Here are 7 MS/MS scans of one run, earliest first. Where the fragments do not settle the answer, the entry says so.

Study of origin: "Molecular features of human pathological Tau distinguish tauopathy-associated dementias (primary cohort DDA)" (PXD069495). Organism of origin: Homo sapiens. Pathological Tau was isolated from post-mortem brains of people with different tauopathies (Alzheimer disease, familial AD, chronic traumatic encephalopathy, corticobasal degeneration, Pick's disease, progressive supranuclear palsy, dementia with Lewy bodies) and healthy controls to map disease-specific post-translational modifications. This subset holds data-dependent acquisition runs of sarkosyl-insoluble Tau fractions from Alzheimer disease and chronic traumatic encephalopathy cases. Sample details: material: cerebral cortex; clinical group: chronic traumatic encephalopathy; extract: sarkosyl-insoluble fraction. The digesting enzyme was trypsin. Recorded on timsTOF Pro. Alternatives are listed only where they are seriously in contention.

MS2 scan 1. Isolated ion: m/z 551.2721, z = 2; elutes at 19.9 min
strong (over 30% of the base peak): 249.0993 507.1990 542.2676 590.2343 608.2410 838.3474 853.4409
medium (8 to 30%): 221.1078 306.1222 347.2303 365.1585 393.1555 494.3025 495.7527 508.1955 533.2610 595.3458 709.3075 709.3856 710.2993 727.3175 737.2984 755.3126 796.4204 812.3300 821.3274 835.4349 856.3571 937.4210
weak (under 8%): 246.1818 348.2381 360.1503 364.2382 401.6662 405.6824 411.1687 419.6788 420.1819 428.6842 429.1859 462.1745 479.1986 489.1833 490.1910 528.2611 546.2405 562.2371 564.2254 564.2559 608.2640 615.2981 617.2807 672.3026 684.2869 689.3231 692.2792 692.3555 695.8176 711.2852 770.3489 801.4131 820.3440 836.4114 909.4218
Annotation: {"y_2 +VK": 246.1818, "y_3 +T": 347.2303, "y_4 +F": 494.3025, "y_5 +T": 595.3458, "y_6 +N": 709.3856, "y_7 +S": 796.4204, "y_8 +G": 853.4409, "y_9^2 +H": 495.7527, "b_2 +(-17.03)-QH": 249.0993, "b_3 +G": 306.1222, "b_4 +S": 393.1555, "b_5 +N": 507.1990, "b_6 +T": 608.2410, "b_7 +F": 755.3126, "b_8 +T": 856.3571, "b_8^2": 428.6842, "y_6-NH3": 692.3555, "y_8-H2O": 835.4349, "y_8-NH3": 836.4114, "b_5-H2O": 489.1833, "b_6-H2O": 590.2343, "b_7-H2O": 737.2984, "b_8-H2O": 838.3474, "b_8-H2O^2": 419.6788, "b_9-H2O": 937.4210, "a_4": 365.1585, "a_5": 479.1986, "a_7": 727.3175, "parent-H2O^2": 542.2676, "GSNT internal": 360.1503, "b_8-H2O^2 13C": 420.1819}
Putative peptide: (-17.03)-QHGSNTFTVK (99%)
PTMs: cyclisation to pyroglutamate on the N-terminus
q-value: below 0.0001
Neutral mass: 1100.530 Da

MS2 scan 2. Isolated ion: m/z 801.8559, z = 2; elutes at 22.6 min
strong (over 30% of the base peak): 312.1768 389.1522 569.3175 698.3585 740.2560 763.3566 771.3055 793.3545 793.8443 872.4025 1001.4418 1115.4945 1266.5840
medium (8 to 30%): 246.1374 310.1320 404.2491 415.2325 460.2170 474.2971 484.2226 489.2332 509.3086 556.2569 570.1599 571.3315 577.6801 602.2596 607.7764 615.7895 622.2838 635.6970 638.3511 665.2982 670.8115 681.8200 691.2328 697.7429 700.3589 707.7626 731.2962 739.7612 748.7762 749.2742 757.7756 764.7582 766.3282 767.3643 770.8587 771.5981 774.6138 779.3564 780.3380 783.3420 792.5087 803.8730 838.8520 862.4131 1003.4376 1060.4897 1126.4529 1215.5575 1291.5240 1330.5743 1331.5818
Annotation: {"y_2 +HR": 312.1768, "y_5 +TGV": 569.3175, "y_6 +E": 698.3585, "y_7 +C(+71.04)": 872.4025, "y_8 +E": 1001.4418, "y_9 +N": 1115.4945, "y_10^2 +V": 607.7764, "y_11^2 +D": 665.2982, "b_3 +C(+71.04)VD": 389.1522, "b_5 +VN": 602.2596, "b_6 +E": 731.2962, "b_11": 1291.5240, "parent-NH3^2": 793.3545}
Putative peptide: C(+71.04)VDVNEC(+71.04)ETGVHR (99%)
PTMs: propionamide on C1 and propionamide on C7
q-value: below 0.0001
Neutral mass: 1601.697 Da

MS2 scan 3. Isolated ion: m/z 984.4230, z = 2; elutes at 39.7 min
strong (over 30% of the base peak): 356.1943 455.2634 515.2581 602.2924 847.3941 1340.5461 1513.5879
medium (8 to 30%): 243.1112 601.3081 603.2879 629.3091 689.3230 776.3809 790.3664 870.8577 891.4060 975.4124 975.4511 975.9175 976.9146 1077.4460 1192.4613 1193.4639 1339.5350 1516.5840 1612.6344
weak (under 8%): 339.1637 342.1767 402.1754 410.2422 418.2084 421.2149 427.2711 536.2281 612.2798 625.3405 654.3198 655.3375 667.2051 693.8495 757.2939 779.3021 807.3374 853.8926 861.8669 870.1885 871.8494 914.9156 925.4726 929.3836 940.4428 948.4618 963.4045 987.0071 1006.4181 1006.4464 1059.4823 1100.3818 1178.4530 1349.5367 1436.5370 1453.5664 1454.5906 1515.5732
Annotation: {"y_3 +QDR": 418.2084, "y_4 +P": 515.2581, "y_5 +S": 602.2924, "y_6 +S": 689.3230, "y_7 +T": 790.3664, "y_8 +G": 847.3941, "y_10 +DD": 1077.4460, "y_11 +D": 1192.4613, "y_12 +F": 1339.5350, "y_13 +C(+71.04)": 1513.5879, "y_13^2": 757.2939, "y_14 +V": 1612.6344, "y_15^2 +Q": 870.8577, "b_3 +LNQ": 356.1943, "b_4 +V": 455.2634, "b_5 +C(+71.04)": 629.3091, "b_6 +F": 776.3809, "b_7 +D": 891.4060, "b_8 +D": 1006.4181, "b_13": 1453.5664, "y_15-H2O^2": 861.8669, "b_3-NH3": 339.1637, "b_5-NH3": 612.2798, "b_12-NH3": 1349.5367, "b_13-NH3": 1436.5370, "parent-H2O^2": 975.4124, "parent-NH3^2": 975.9175, "NQ internal": 243.1112, "NQV internal": 342.1767, "y_11 13C": 1193.4639, "y_12 13C": 1340.5461}
Putative peptide: LNQVC(+71.04)FDDDGTSSPQDR (99%)
PTMs: propionamide on C5
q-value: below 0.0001
Neutral mass: 1966.831 Da

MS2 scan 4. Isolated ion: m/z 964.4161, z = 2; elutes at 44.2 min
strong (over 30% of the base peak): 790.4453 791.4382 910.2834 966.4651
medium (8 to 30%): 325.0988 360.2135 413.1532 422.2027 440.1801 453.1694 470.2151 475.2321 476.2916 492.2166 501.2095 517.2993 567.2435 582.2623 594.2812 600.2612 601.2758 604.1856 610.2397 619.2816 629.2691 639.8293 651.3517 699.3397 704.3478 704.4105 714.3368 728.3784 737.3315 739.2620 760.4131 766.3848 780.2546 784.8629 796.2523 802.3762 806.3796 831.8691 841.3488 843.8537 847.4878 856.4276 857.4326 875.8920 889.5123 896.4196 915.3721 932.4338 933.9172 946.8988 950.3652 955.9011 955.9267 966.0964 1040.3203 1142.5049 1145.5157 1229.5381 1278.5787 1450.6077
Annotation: {"y_7": 790.4453, "y_8 +V": 889.5123, "b_7": 910.2834, "y_12-H2O^2": 704.3478, "parent-NH3^2": 955.9011}
Putative peptide: DEEEEM(+15.99)MEVSLDATKR (30%) or DEEEEMM(+15.99)EVSLDATKR (30%) or something unlisted (40%)
The peaks do not settle the modification site.
Neutral mass: 1926.818 Da

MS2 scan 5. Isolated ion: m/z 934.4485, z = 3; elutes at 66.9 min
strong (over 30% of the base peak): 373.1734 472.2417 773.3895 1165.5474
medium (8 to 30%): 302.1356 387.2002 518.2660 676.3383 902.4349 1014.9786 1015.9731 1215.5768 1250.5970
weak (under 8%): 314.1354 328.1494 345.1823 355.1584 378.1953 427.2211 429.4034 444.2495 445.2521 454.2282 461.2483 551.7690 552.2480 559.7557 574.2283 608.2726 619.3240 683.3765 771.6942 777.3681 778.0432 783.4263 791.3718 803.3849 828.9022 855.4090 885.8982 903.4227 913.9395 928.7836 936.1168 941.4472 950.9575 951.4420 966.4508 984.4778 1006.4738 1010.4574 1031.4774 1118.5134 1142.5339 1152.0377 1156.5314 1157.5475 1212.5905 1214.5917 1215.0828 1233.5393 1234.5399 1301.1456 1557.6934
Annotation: {"y_5": 461.2483, "y_6 +G": 518.2660, "y_7 +T": 619.3240, "y_8 +G": 676.3383, "y_9 +P": 773.3895, "y_9^2": 387.2002, "y_10 +E": 902.4349, "y_11 +E": 1031.4774, "y_12 +S": 1118.5134, "y_12^2": 559.7557, "y_13 +D": 1233.5393, "y_23^2": 1165.5474, "y_24^2 +V": 1215.0828, "y_25^2 +A": 1250.5970, "b_3 +SDV": 302.1356, "b_4 +A": 373.1734, "b_5 +V": 472.2417, "b_8 +PLT": 783.4263, "b_19^2": 1014.9786, "b_22^2 +PGT": 1142.5339, "y_9-H2O^2": 378.1953, "y_13-H2O^2": 608.2726, "y_23-H2O^2": 1156.5314, "b_4-H2O": 355.1584, "b_5-H2O": 454.2282, "b_18-H2O^2": 941.4472, "a_5": 444.2495, "parent-NH3^3": 928.7836, "y_24^2 13C": 1215.5768}
Putative peptide: SDVAVPLTLHGYSDLDSEEPGTGGAASR (90%)
PTMs: none
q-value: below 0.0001
Neutral mass: 2800.324 Da

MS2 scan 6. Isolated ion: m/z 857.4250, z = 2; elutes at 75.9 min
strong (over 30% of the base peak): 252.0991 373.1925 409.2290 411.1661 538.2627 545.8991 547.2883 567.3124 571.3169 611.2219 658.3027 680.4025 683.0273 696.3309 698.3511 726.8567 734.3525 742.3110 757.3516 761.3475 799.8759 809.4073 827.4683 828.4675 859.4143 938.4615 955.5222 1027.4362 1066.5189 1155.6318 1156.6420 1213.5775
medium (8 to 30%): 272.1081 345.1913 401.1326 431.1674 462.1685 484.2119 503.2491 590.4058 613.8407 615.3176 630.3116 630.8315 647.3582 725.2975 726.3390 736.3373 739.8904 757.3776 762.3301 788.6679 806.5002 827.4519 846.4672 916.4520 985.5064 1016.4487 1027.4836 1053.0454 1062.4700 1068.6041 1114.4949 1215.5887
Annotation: {"y_4": 538.2627, "y_6 +SA": 696.3309, "y_7 +L": 809.4073, "y_8 +E": 938.4615, "y_9 +Q": 1066.5189, "y_10 +F": 1213.5775, "b_3 +IMQ": 373.1925, "y_12-H2O^2": 726.3390, "b_5-H2O": 630.3116, "a_3": 345.1913}
Putative peptide: IMQQFQELSAEFSR (99%)
PTMs: none
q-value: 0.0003
Neutral mass: 1712.835 Da

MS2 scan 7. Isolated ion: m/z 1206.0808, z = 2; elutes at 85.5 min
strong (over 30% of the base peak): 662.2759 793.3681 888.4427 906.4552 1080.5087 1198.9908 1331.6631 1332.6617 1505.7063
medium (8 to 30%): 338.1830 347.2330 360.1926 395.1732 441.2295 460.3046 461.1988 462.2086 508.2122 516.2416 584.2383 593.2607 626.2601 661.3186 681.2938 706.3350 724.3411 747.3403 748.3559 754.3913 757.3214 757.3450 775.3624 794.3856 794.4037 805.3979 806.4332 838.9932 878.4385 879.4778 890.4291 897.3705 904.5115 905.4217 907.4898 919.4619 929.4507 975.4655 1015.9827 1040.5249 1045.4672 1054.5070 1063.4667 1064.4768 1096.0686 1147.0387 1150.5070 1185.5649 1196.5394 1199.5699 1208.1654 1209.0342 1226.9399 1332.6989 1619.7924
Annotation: {"y_3 +SLK": 347.2330, "y_4 +L": 460.3046, "y_8": 904.5115, "y_13": 1331.6631, "y_14 +C(+71.04)": 1505.7063, "y_19^2": 1040.5249, "b_5": 593.2607, "b_7 +SL": 793.3681, "b_8 +L": 906.4552, "b_9 +C(+71.04)": 1080.5087, "b_4-H2O": 461.1988, "b_6-H2O": 662.2759, "b_7-H2O": 775.3624, "b_8-H2O": 888.4427, "b_9-NH3": 1063.4667, "b_9-NH3 13C": 1064.4768, "y_13 13C": 1332.6617}
Putative peptide: ETTFNSLLC(+71.04)PSGGEVSEELSLK (90%)
PTMs: propionamide on C9
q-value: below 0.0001
Neutral mass: 2410.147 Da